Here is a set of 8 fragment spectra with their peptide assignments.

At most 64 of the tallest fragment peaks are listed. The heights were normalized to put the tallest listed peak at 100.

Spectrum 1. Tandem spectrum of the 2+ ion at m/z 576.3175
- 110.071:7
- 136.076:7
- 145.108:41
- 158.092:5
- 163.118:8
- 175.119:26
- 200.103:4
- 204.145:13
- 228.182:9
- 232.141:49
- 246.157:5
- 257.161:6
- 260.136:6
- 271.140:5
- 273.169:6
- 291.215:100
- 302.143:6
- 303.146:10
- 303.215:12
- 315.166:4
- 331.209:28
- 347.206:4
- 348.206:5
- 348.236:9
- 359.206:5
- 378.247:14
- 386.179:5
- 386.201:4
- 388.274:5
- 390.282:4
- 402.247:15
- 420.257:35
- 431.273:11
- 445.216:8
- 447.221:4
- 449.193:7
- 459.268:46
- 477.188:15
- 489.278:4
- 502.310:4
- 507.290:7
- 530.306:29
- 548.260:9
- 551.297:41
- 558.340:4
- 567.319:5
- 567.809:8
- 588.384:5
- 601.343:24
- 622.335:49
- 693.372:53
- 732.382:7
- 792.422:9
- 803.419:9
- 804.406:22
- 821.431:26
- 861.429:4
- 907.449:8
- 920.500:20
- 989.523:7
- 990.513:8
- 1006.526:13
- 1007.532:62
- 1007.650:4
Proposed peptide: (+144.10)-SVQAAMEK(+144.10)
Certainty: 99%
Interpreted peaks:
  145.108 tag ion
  200.103 internal QA
  204.145 a(1)
  232.141 b(1)
  271.140 internal QAA
  291.215 y(1)
  303.215 a(2)
  331.209 b(2)
  402.247 y(2)-18
  420.257 y(2)
  431.273 a(3)
  459.268 b(3)
  502.310 a(4)
  530.306 b(4)
  551.297 y(3)
  567.319 precursor-18^2+
  567.809 precursor-17^2+
  601.343 b(5)
  622.335 y(4)
  693.372 y(5)
  732.382 b(6)
  803.419 y(6)-18
  804.406 y(6)-17
  821.431 y(6)
  861.429 b(7)
  920.500 y(7)

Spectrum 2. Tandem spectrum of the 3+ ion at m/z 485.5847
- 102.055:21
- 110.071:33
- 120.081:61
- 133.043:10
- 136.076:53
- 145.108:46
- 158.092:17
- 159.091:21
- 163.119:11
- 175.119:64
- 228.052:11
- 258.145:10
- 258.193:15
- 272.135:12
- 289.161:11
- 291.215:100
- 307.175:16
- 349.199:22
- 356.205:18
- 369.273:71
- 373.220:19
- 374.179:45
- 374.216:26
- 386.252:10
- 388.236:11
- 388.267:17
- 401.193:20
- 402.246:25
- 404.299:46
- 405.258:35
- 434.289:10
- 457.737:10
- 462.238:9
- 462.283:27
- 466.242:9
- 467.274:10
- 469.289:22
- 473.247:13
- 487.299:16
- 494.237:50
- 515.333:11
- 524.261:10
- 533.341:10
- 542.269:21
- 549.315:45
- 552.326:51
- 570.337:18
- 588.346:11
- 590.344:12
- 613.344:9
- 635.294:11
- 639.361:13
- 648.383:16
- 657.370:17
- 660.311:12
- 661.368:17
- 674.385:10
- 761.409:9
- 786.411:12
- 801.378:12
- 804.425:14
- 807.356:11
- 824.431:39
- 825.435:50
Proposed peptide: (+144.10)-YGEPSEVFINR
Certainty: 99%
Interpreted peaks:
  102.055 E immonium
  120.081 F immonium
  136.076 Y immonium
  145.108 tag ion
  158.092 y(1)-17
  175.119 y(1)
  272.135 y(2)-17
  289.161 y(2)
  402.246 y(3)
  466.242 a(3)
  494.237 b(3)
  549.315 y(4)
  648.383 y(5)
  660.311 b(5)-18

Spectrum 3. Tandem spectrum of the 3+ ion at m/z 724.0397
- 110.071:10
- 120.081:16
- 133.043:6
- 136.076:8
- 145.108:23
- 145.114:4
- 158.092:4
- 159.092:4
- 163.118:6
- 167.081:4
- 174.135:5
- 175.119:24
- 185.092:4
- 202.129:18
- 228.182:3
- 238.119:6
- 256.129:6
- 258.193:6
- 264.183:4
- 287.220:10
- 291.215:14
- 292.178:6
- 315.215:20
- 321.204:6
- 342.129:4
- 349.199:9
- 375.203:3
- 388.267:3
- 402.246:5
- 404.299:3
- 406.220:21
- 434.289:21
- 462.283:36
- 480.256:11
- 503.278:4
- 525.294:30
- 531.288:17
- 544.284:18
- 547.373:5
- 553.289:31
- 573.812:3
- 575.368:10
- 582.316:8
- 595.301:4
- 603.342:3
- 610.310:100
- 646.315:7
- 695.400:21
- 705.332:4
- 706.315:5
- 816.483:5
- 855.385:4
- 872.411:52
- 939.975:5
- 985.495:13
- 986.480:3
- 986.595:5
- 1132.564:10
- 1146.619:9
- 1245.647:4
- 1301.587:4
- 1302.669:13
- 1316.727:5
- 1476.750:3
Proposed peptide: (+144.10)-FPSAFC(+57.02)GIC(+57.02)GLK(+144.10)PTGNR
Certainty: 90%
Interpreted peaks:
  120.081 F immonium
  133.043 C(cam) immonium
  145.108 tag ion
  158.092 y(1)-17
  175.119 y(1)
  264.183 a(1)
  292.178 b(1)
  544.284 y(5)
  573.812 y(9)^2+
  816.483 y(6)
  939.975 y(16)^2+
  986.595 y(8)
  1146.619 y(9)
  1316.727 y(11)
  1476.750 y(12)

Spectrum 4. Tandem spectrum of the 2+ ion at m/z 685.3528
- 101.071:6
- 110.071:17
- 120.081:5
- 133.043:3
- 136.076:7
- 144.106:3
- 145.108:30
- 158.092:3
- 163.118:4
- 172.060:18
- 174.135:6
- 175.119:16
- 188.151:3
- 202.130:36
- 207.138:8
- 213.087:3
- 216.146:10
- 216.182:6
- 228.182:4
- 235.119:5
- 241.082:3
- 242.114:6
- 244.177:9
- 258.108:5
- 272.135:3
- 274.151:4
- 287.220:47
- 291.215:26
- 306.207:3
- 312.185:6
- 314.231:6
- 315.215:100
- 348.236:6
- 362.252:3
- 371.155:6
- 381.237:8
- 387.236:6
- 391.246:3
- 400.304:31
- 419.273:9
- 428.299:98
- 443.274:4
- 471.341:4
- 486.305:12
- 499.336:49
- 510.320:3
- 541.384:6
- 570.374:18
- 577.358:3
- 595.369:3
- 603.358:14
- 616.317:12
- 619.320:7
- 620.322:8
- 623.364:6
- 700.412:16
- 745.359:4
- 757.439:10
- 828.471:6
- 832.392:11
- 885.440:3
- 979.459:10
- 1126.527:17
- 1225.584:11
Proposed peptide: (+144.10)-VFFSEGAQANR
Certainty: 90%
Interpreted peaks:
  101.071 Q immonium
  120.081 F immonium
  145.108 tag ion
  158.092 y(1)-17
  175.119 y(1)
  216.182 a(1)
  244.177 b(1)
  272.135 y(2)-17
  391.246 b(2)
  510.320 a(3)
  616.317 y(6)
  745.359 y(7)
  832.392 y(8)
  979.459 y(9)
  1126.527 y(10)

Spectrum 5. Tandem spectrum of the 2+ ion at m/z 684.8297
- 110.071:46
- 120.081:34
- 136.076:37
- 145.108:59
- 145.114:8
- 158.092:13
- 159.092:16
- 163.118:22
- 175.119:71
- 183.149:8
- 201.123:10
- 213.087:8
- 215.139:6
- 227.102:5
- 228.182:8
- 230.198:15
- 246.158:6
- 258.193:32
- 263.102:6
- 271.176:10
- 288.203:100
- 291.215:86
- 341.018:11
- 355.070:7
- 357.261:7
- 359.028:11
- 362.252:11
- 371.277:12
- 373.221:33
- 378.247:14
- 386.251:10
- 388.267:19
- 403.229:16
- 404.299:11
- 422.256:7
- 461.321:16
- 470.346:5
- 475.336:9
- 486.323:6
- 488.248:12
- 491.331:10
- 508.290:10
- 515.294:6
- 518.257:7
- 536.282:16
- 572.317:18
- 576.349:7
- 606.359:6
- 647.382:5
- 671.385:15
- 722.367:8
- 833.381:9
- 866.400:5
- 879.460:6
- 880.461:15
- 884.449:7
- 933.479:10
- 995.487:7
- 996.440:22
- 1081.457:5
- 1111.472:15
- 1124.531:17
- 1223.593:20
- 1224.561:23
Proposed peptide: (+144.10)-LDYWEDDLR
Certainty: 99%
Interpreted peaks:
  136.076 Y immonium
  145.108 tag ion
  158.092 y(1)-17
  159.092 W immonium
  175.119 y(1)
  230.198 a(1)
  258.193 b(1)
  271.176 y(2)-17
  288.203 y(2)
  373.221 b(2)
  403.229 y(3)
  508.290 a(3)
  518.257 y(4)
  536.282 b(3)
  722.367 b(4)
  833.381 y(6)
  996.440 y(7)
  1081.457 b(7)
  1111.472 y(8)

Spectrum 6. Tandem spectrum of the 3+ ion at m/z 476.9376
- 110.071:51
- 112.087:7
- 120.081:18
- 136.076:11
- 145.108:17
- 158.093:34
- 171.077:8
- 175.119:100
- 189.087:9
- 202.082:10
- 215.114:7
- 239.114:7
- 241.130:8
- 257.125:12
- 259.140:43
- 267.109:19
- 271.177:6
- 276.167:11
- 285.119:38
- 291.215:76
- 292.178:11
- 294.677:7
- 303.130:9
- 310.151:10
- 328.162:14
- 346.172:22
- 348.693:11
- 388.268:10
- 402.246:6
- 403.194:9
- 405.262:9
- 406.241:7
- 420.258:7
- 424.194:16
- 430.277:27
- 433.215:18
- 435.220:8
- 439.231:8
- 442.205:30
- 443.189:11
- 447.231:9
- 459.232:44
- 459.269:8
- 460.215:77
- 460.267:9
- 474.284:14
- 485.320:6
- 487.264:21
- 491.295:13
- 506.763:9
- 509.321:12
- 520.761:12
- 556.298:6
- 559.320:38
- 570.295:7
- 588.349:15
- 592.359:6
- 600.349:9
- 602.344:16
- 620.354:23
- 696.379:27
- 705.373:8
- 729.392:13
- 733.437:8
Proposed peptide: (+144.10)-FLSQIHEAALR
Certainty: 90%
Interpreted peaks:
  110.071 H immonium
  112.087 R-17 immonium
  120.081 F immonium
  145.108 tag ion
  158.093 y(1)-17
  175.119 y(1)
  271.177 y(2)-17
  292.178 b(1)
  348.693 y(6)^2+
  405.262 b(2)
  430.277 y(4)
  474.284 b(3)-18
  559.320 y(5)
  592.359 a(4)
  602.344 b(4)-18
  620.354 b(4)
  696.379 y(6)
  733.437 b(5)

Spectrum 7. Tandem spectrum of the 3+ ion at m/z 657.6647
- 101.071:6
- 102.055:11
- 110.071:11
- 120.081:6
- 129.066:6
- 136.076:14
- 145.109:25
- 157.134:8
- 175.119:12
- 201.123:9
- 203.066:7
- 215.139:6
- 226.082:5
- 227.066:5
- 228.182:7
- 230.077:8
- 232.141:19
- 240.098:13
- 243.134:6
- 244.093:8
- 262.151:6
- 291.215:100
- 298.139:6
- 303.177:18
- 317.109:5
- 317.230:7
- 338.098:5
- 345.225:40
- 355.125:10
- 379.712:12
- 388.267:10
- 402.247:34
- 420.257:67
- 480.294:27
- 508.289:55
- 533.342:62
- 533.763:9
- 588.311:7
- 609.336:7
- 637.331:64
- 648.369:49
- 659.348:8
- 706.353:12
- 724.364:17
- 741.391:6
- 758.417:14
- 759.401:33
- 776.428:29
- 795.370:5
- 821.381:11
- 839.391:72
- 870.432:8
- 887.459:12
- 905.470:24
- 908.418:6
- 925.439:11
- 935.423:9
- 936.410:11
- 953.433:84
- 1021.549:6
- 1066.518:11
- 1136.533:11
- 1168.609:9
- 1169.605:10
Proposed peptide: (+144.10)-SLYESDNLEQDLEK(+144.10)
Certainty: 99%
Interpreted peaks:
  101.071 Q immonium
  102.055 E immonium
  136.076 Y immonium
  145.109 tag ion
  203.066 internal SD
  215.139 internal LE-28
  230.077 internal DN
  232.141 b(1)
  243.134 internal LE
  244.093 internal QD
  291.215 y(1)
  317.109 internal SDN
  317.230 a(2)
  345.225 b(2)
  379.712 y(5)-18^2+
  402.247 y(2)-18
  420.257 y(2)
  480.294 a(3)
  508.289 b(3)
  533.342 y(3)
  609.336 a(4)
  637.331 b(4)
  648.369 y(4)
  706.353 b(5)-18
  724.364 b(5)
  758.417 y(5)-18
  759.401 y(5)-17
  776.428 y(5)
  821.381 b(6)-18
  839.391 b(6)
  870.432 y(13)^2+
  887.459 y(6)-18
  905.470 y(6)
  925.439 a(7)
  935.423 b(7)-18
  936.410 b(7)-17
  953.433 b(7)
  1066.518 b(8)

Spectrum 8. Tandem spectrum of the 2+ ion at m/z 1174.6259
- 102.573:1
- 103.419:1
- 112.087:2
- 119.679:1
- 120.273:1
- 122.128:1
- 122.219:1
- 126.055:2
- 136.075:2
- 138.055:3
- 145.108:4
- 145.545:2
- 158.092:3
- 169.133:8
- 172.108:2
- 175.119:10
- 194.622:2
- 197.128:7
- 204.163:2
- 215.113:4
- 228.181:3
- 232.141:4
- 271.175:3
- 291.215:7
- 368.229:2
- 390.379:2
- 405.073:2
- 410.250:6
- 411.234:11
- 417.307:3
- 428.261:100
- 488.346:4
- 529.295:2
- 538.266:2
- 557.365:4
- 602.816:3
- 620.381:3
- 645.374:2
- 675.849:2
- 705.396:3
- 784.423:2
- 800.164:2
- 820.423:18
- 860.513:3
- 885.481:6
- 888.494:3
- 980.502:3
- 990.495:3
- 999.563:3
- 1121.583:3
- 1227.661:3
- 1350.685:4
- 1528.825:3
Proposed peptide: (+144.10)-K(+144.10)AC(+57.02)GDSTLTQITAGLDPVGR
Certainty: 99%
Interpreted peaks:
  112.087 R-17 immonium
  145.108 tag ion
  158.092 y(1)-17
  169.133 internal PV-28
  175.119 y(1)
  197.128 internal PV
  215.113 y(2)-17
  232.141 y(2)
  410.250 y(4)-18
  411.234 y(4)-17
  417.307 b(1)
  428.261 y(4)
  488.346 b(2)
  620.381 a(3)
  675.849 b(10)^2+
  705.396 b(4)
  784.423 y(8)
  820.423 b(5)
  885.481 y(9)
  990.495 b(7)-18
  1121.583 b(8)
  1227.661 y(12)
  1350.685 b(10)
  1528.825 y(15)

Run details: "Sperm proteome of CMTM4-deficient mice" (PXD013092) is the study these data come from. Biological source: Mus musculus. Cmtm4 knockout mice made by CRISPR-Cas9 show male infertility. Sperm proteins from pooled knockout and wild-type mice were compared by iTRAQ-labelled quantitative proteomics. The sample: material: sperm; itraq mix: Cmtm4 knockout and wild type. Enzyme: trypsin. Acquisition was done on Q Exactive.